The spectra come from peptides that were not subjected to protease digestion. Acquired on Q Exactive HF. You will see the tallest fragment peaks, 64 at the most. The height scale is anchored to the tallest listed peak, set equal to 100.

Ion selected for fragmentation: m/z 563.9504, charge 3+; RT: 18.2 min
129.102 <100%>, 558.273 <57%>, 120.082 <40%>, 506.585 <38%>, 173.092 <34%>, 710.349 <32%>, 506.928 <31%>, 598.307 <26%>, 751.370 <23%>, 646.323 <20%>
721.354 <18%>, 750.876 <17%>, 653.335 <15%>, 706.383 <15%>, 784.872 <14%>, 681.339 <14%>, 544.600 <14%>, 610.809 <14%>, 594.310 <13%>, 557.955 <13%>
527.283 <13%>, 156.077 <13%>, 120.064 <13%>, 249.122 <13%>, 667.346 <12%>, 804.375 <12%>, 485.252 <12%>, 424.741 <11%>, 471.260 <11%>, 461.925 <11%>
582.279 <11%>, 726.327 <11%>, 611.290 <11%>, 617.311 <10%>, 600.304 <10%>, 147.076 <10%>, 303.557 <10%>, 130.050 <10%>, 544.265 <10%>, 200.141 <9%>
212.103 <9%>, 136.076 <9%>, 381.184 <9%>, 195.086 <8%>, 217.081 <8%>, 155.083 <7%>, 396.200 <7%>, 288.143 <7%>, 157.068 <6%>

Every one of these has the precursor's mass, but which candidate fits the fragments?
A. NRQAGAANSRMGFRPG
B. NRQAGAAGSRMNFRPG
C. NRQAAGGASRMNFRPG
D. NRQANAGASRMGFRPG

B, peptide NRQAGAAGSRMNFRPG. Matched b and y ion counts: 9 for A, 11 for B, 9 for C and 6 for D.

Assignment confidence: almost certain
Marked peaks: immonium F at 120.082; b2^2 at 136.076; y2-18 at 155.083; y2 at 173.092; b10^2 at 485.252; b5 at 527.283; precursor-18^3 at 557.955; precursor-17^3 at 558.273; y11^2 at 582.279; b6 at 598.307; y12^2 at 610.809; y13^2 at 646.323; b13^2 at 681.339; y14^2 at 710.349; y6 at 721.354; b14-17^2 at 750.876; b14-17^2 iso1 at 751.370